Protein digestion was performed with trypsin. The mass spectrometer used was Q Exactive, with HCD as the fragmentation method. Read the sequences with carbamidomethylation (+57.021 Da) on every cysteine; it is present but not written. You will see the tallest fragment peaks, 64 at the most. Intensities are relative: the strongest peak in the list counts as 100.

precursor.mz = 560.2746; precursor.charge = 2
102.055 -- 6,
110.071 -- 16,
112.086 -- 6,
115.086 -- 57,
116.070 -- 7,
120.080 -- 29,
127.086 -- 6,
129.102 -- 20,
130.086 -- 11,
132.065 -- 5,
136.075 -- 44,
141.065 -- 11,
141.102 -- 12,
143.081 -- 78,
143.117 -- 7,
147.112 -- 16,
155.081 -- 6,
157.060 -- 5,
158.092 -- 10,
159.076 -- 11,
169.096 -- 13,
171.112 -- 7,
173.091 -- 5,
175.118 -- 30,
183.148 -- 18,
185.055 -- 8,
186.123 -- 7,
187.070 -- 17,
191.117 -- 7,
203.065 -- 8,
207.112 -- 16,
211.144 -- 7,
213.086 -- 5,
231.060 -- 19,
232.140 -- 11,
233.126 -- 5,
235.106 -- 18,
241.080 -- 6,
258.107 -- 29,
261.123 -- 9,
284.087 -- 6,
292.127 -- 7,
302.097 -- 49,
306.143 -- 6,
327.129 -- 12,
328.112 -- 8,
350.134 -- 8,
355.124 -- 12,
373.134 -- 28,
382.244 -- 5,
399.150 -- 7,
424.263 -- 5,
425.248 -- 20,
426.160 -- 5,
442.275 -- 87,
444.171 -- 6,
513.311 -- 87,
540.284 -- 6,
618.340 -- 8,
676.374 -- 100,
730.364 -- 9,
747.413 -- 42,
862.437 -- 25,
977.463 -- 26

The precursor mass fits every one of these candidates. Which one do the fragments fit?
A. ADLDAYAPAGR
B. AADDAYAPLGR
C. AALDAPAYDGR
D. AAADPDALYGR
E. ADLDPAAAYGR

B = AADDAYAPLGR.

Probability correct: 0.99
Assignments:
112.086 immonium R-NH3
115.086 a2
136.075 immonium Y
141.102 int. AP-CO
143.081 b2
143.117 int. LG-CO
158.092 y1-NH3
159.076 int. AD-CO
169.096 int. AP
171.112 int. LG
175.118 y1
183.148 int. PL-CO
187.070 int. AD
203.065 int. DD-CO
207.112 int. AY-CO
211.144 int. PL
231.060 int. DD
232.140 y2
235.106 int. AY
258.107 b3
302.097 int. ADD
306.143 int. AYA
350.134 int. DAY
355.124 b4-H2O
373.134 b4
424.263 y4-H2O
425.248 y4-NH3
426.160 b5-H2O
442.275 y4
444.171 b5
513.311 y5
676.374 y6
747.413 y7
862.437 y8
977.463 y9